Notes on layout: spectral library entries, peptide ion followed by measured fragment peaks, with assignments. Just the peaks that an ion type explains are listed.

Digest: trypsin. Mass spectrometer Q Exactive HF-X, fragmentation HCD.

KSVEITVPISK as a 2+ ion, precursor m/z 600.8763
101.1090 7 a1
102.0568 11 E immonium
129.1043 100 y1-18
130.0885 21 y1-17
147.1150 42 y1
198.1267 6 b2-18
216.1376 19 b2
234.1484 45 y2
298.1803 8 b3-17
315.2058 6 b3
342.2072 17 int(VEI)
444.2898 66 y4
557.3417 7 b5
644.4066 16 y6
739.4521 9 b7-18
886.5376 14 y8
967.5960 6 b9
985.6072 13 y9
1072.6361 23 y10
Reliability: 0.90